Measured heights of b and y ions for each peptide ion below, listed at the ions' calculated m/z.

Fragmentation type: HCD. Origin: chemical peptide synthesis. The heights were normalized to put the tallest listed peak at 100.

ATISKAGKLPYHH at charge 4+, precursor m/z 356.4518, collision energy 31
156.077 <100> <y1>
173.092 <8> <b2>
277.130 <29> <y4²⁺>
293.136 <18> <y2>
333.672 <4> <y5²⁺>
379.877 <3> <y10³⁺>
426.230 <3> <y7²⁺>
456.199 <10> <y3>
461.748 <8> <y8²⁺>
525.796 <5> <y9²⁺>
553.252 <52> <y4>
569.312 <23> <y10²⁺>
666.336 <9> <y5>
851.452 <6> <y7>
922.489 <11> <y8>

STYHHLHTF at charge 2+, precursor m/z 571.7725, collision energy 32
166.086 <100> <y1>
267.134 <91> <y2>
404.193 <71> <y3>
438.709 <87> <b7²⁺>
489.233 <90> <b8²⁺>
626.268 <83> <b5>
654.336 <65> <y5>
739.352 <83> <b6>

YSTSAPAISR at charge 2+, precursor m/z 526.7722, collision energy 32
175.119 <6> <y1>
251.103 <4> <b2>
262.151 <4> <y2>
272.166 <50> <y5²⁺>
307.685 <6> <y6²⁺>
375.235 <4> <y3>
439.182 <1> <b4>
446.272 <6> <y4>
543.325 <100> <y5>
614.362 <15> <y6>
701.394 <24> <y7>
802.442 <10> <y8>
889.474 <5> <y9>

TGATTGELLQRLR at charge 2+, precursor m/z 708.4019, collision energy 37
159.076 <88> <b2>
175.119 <100> <y1>
230.114 <65> <b3>
288.203 <29> <y2>
331.161 <20> <b4>
399.769 <47> <y6²⁺>
444.304 <9> <y3>
492.801 <23> <y8²⁺>
543.325 <35> <y9²⁺>
572.363 <14> <y4>
593.849 <47> <y10²⁺>
629.367 <30> <y11²⁺>
657.878 <43> <y12²⁺>
685.447 <11> <y5>
798.531 <19> <y6>
927.573 <9> <y7>
972.500 <6> <b10>
984.595 <32> <y8>
1085.643 <33> <y9>
1128.601 <28> <b11>
1186.690 <13> <y10>
1241.685 <17> <b12>

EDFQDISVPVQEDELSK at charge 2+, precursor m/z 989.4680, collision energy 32
234.145 <6> <y2>
245.077 <16> <b2>
476.271 <7> <y4>
591.298 <10> <y5>
635.231 <15> <b5>
720.341 <13> <y6>
848.400 <6> <y7>
1044.521 <100> <y9>
1143.589 <12> <y10>
1230.621 <28> <y11>
1343.705 <6> <y12>
1458.732 <8> <y13>

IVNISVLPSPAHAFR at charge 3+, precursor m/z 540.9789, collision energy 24
175.119 <1> <y1>
213.160 <51> <b2>
265.645 <1> <y4²⁺>
322.187 <1> <y2>
327.203 <54> <b3>
349.690 <9> <y6²⁺>
393.206 <4> <y7²⁺>
440.287 <14> <b4>
441.733 <76> <y8²⁺>
498.275 <47> <y9²⁺>
527.319 <16> <b5>
530.283 <3> <y4>
547.809 <16> <y10²⁺>
591.325 <100> <y11²⁺>
601.320 <1> <y5>
626.387 <4> <b6>
647.867 <21> <y12²⁺>
698.373 <12> <y6>
704.888 <85> <y13²⁺>
739.471 <2> <b7>
754.423 <11> <y14²⁺>
785.405 <4> <y7>
882.458 <67> <y8>
995.542 <10> <y9>
1094.611 <2> <y10>
1181.643 <5> <y11>

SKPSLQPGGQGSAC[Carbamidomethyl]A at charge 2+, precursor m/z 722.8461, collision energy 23
216.134 <35> <b2>
250.086 <37> <y2>
321.123 <7> <y3>
400.219 <1> <b4>
408.155 <2> <y4>
465.176 <5> <y5>
513.303 <10> <b5>
593.235 <2> <y6>
598.307 <6> <b13²⁺>
641.362 <64> <b6>
650.256 <3> <y7>
678.322 <28> <b14²⁺>
679.330 <1> <y14²⁺>
707.278 <3> <y8>
738.414 <2> <b7>
795.436 <3> <b8>
804.331 <100> <y9>
852.457 <2> <b9>
932.389 <11> <y10>
980.516 <9> <b10>
1037.537 <3> <b11>
1045.473 <1> <y11>
1124.569 <10> <b12>
1132.505 <1> <y12>
1195.607 <32> <b13>
1229.558 <47> <y13>

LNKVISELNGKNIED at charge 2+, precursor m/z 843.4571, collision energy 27
228.134 <32> <b2>
263.087 <17> <y2>
356.229 <42> <b3>
455.298 <100> <b4>
568.382 <62> <b5>
655.875 <43> <b12²⁺>
712.417 <58> <b13²⁺>
729.894 <29> <y13²⁺>
776.938 <75> <b14²⁺>
784.456 <25> <b7>
789.374 <33> <y7>
902.458 <34> <y8>
1031.500 <24> <y9>
1118.532 <77> <y10>
1231.616 <74> <y11>

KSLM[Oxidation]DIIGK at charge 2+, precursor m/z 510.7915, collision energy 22
147.113 <17> <y1>
204.134 <60> <y2>
216.134 <7> <b2>
317.218 <13> <y3>
329.218 <2> <b3>
430.302 <26> <y4>
446.744 <3> <y8²⁺>
476.254 <2> <b4>
545.329 <5> <y5>
591.281 <25> <b5>
692.365 <7> <y6>
704.365 <17> <b6>
805.449 <17> <y7>
817.449 <45> <b7>
874.470 <19> <b8>
892.481 <100> <y8>

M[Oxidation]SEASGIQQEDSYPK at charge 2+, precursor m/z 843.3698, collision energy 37
147.113 <12> <y1>
235.075 <89> <b2>
244.166 <100> <y2>
364.117 <65> <b3>
407.229 <19> <y3>
435.154 <14> <b4>
494.261 <31> <y4>
579.208 <2> <b6>
609.288 <20> <y5>
692.292 <2> <b7>
738.330 <20> <y6>
866.389 <20> <y7>
994.448 <24> <y8>
1107.532 <8> <y9>
1164.553 <23> <y10>
1251.585 <25> <y11>
1322.622 <16> <y12>

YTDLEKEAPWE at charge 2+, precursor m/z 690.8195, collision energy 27
148.060 <32> <y1>
265.118 <47> <b2>
334.140 <25> <y2>
380.145 <40> <b3>
431.193 <100> <y3>
440.208 <3> <b7²⁺>
475.727 <5> <b8²⁺>
493.229 <9> <b4>
501.251 <1> <y8²⁺>
502.230 <13> <y4>
524.253 <20> <b9²⁺>
609.288 <4> <y10²⁺>
617.293 <14> <b10²⁺>
622.272 <13> <b5>
631.272 <2> <y5>
750.367 <3> <b6>
759.367 <29> <y6>
879.409 <12> <b7>
888.410 <46> <y7>
950.447 <93> <b8>
1001.494 <26> <y8>
1047.499 <20> <b9>
1116.521 <88> <y9>
1217.568 <20> <y10>
1233.579 <18> <b10>

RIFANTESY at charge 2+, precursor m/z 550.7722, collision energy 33
182.081 <100> <y1>
269.113 <73> <y2>
270.192 <8> <b2>
352.198 <6> <b6²⁺>
417.261 <14> <b3>
460.235 <2> <b8²⁺>
488.298 <24> <b4>
602.341 <44> <b5>
703.389 <38> <b6>
832.431 <88> <b7>
919.463 <34> <b8>